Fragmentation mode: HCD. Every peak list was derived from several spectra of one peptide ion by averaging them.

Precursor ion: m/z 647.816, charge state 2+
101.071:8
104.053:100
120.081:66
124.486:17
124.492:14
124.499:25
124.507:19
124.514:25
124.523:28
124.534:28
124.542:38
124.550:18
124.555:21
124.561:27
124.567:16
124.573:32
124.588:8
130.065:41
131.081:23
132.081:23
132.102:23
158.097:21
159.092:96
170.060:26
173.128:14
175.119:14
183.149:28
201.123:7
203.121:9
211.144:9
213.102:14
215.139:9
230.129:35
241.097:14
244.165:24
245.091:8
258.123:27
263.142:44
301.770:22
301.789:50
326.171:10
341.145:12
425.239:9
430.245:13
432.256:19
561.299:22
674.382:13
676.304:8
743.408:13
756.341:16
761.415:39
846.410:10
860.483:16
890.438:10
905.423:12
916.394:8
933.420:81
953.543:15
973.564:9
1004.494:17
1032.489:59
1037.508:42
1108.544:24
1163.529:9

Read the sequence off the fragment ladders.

The 2+ precursor at m/z 647.816 corresponds to a neutral mass of 1293.617 Da.

y ions read from the C-terminal end; the starting point is water plus a proton (19.018):
y1 132.102: +113.084 = L/I
y2 263.142: +131.040 = M
y ion 890.438: +627.296 = unidentified residues
y ion 1037.508: +147.070 = F
y ion 1108.544: +71.036 = A
MH+ - last y ion: 186.08 = W

b fragments, read from the N-terminus, starting with one proton (1.007):
b2 258.123: +257.116 = possibly A + W, or E + Q
b ion 933.420: +675.297 = unidentified residues
b ion 1032.489: +99.069 = V
b ion 1163.529: +131.040 = M
Interval from the last b ion to the full peptide (MH+ less H2O): 113.09 = L/I

From b 933.420, y 890.438 and the neutral mass: 528.23 = unidentified residues

What the steps support is WAF[528.23]VML; they leave the rest open. L is written for L/I.

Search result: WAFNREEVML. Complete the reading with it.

528.23: NREE, 528.229 by calculation
The whole peptide comes to 1293.618 Da, against 1293.617 measured.

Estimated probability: 0.99
Annotation:
* 104.053 = immonium M
* 159.092 = immonium W
* 933.420 = b7
* 120.081 = immonium F
* 1032.489 = b8
* 263.142 = y2
* 1037.508 = y8
* 230.129 = a2
* 258.123 = b2
* 1108.544 = y9
* 132.102 = y1
* 1004.494 = a8
* 905.423 = a7
* 890.438 = y7
* 1163.529 = b9
* 916.394 = b7-NH3